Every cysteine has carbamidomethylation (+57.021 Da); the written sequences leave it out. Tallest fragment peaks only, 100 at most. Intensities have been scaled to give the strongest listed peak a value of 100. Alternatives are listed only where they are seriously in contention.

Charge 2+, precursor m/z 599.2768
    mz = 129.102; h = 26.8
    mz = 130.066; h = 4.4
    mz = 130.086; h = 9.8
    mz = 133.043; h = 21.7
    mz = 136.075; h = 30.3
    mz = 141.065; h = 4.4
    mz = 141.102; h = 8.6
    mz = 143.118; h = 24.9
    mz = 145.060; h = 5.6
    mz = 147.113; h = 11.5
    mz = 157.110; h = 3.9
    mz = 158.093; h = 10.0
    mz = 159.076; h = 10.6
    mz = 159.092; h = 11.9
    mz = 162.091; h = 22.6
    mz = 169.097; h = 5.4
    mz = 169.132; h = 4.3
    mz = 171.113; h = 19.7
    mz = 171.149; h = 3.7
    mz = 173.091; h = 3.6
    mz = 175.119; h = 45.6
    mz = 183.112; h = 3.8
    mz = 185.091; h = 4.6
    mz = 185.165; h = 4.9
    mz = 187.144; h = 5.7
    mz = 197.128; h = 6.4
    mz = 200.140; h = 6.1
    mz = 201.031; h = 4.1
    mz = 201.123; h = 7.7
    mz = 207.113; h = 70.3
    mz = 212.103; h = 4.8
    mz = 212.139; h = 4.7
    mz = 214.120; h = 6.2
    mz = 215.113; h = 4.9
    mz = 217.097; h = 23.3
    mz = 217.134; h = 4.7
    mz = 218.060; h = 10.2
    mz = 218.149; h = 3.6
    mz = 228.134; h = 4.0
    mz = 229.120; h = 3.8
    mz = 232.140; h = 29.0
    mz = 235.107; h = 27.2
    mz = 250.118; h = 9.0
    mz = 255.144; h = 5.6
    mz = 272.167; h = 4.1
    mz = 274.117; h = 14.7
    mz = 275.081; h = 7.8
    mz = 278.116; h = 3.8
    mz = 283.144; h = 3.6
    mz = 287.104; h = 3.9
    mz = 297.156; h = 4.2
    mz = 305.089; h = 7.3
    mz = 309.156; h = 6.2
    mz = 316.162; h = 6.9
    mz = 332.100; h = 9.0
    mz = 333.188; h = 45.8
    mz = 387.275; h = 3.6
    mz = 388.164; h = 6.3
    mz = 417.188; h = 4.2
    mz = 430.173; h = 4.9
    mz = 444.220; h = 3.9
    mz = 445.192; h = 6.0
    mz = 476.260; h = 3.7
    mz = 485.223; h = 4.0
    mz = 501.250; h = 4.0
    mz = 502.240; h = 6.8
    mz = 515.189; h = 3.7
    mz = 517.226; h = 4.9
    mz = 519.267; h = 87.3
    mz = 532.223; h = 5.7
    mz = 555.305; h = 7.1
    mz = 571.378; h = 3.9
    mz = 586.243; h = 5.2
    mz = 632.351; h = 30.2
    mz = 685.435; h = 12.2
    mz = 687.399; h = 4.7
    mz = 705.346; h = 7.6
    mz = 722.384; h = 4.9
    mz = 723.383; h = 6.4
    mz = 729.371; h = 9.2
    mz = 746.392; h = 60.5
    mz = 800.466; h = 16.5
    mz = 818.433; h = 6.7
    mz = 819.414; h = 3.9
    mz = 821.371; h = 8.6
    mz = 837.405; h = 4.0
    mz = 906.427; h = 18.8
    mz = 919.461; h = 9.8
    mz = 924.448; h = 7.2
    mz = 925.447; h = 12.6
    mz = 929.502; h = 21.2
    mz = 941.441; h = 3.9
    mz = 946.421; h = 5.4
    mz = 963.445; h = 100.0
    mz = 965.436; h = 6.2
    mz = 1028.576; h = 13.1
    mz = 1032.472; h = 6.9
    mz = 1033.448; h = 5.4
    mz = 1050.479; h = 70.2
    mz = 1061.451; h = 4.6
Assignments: 133.043 is imm(C(cam)); 141.065 is int. TG-H2O; 145.060 is int. SG; 157.110 is y1-H2O; 158.093 is y1-NH3; 159.076 is int. TG; 159.092 is imm(W); 175.119 is y1; 200.140 is int. NL-CO; 207.113 is a2; 215.113 is y2-NH3; 217.097 is b2-H2O; 218.060 is int. GC; 228.134 is int. NL; 232.140 is y2; 235.107 is b2; 274.117 is b3-H2O; 275.081 is int. CN; 305.089 is int. SGC; 316.162 is y3-NH3; 332.100 is int. GCN; 333.188 is y3; 388.164 is int. CNL; 502.240 is y4-NH3; 517.226 is y9-NH3^2+; 519.267 is y4; 632.351 is y5; 729.371 is y6-NH3; 746.392 is y6; 906.427 is y7; 946.421 is y8-NH3; 963.445 is y8; 1032.472 is y9-H2O; 1033.448 is y9-NH3; 1050.479 is y9
First choice: FSGCNLWTGR, 99%
PTMs: only the fixed ones
Elemental formula: C52H76N16O15S
Backbone bonds with an ion: 9 of 9
Protein's organism: Cupriavidus metallidurans
Precursor neutral mass: 1196.539 Da

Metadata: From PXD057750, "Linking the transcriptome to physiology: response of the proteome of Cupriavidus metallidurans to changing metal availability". Sample species: Cupriavidus metallidurans CH34. Conditions of this sample: medium: Tris-buffered mineral salt medium with sodium gluconate. The digestion used trypsin. The spectra come from Orbitrap Exploris 480, and fragmentation was by HCD.